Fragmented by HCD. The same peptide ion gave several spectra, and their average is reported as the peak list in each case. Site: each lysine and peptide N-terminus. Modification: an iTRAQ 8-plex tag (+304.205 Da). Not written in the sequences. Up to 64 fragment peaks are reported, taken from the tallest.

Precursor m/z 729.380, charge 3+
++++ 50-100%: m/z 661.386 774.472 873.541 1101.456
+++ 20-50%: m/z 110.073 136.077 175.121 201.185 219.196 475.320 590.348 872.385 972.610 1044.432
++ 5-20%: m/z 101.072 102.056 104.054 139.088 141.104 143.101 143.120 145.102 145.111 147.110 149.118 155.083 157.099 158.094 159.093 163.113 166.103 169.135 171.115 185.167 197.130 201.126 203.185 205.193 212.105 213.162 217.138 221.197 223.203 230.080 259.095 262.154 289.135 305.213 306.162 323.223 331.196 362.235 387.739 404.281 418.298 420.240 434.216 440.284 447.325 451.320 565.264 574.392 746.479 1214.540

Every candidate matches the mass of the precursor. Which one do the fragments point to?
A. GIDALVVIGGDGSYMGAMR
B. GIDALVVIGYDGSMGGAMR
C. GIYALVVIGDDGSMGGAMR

Answer: A
Count the b and y ions that match: 15 for A, 13 for B and 5 for C.

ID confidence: secure, 99%
Fragment annotation:
mz,ion
104.054,imm M
136.077,imm Y
143.120,internal IG-28
158.094,y1-17
171.115,internal IG
175.121,y1
185.167,internal LV-28
213.162,internal LV
230.080,internal GGD
289.135,y2-17
305.213,tag ion
306.162,y2
362.235,b1
434.216,y4
447.325,a2
475.320,b2
565.264,y5
590.348,b3
661.386,b4
746.479,a5
774.472,b5
872.385,y8
873.541,b6
972.610,b7
1044.432,y10
1101.456,y11
1214.540,y12